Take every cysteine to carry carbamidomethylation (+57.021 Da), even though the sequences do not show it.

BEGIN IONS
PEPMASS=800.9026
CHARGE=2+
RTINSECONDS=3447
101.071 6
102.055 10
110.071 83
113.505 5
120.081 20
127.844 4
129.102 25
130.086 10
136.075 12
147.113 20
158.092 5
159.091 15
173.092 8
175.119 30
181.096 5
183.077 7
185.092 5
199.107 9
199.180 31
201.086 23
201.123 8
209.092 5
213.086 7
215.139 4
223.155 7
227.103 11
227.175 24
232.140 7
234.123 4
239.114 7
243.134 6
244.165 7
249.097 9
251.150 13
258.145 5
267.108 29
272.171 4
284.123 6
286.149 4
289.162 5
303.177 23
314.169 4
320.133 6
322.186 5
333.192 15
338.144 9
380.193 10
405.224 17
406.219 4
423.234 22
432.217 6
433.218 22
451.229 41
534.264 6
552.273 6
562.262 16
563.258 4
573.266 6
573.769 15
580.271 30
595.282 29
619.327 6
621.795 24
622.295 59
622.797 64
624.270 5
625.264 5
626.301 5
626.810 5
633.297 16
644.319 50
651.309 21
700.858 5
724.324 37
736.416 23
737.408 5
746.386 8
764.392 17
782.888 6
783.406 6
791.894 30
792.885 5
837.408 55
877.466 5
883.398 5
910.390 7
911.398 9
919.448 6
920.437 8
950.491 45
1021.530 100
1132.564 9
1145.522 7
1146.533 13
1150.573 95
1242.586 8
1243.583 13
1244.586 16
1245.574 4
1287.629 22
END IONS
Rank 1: EALHEALLEYEAGR
Confidence: 99%
Calculated monoisotopic mass: 1599.7893 Da | Explained intensity: 65% | Bonds covered: 12 of 13 | Source protein: Steroid hormone receptor ERR1 (ESRRA, P11474) | Residues: 353-366
What each peak is:
a1	102.055
imm(H)	110.071
imm(Y)	136.075
y1-NH3	158.092
a2	173.092
y1	175.119
b2-H2O	183.077
internal LL-CO	199.180
b2	201.086
internal LE-CO	215.139
internal LH-CO	223.155
internal LL	227.175
y2	232.140
internal HE-CO	239.114
internal LE	243.134
internal HE-H2O	249.097
internal LH	251.150
internal HE	267.108
y3-NH3	286.149
y3	303.177
b3	314.169
internal HEA-H2O	320.133
internal ALH	322.186
internal HEA	338.144
internal LHE	380.193
a4	423.234
y4	432.217
b4-H2O	433.218
b4	451.229
a5	552.273
b5-H2O	562.262
b5	580.271
y5	595.282
b6-H2O	633.297
y11 2+	644.319
b6	651.309
y12 2+	700.858
y6	724.324
b7-H2O	746.386
b7	764.392
precursor-H2O 2+	791.894
y7	837.408
y8	950.491
y9	1021.530
y10-H2O	1132.564
y10	1150.573
y11	1287.629

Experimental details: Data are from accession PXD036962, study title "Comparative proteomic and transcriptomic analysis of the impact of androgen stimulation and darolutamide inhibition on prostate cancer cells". The sample comes from Homo sapiens. Experimental condition: strain: VCaP; material: prostate cancer cell line. Enzyme used for proteolysis: trypsin. The mass spectrometer used was Q Exactive Plus, with HCD as the fragmentation method.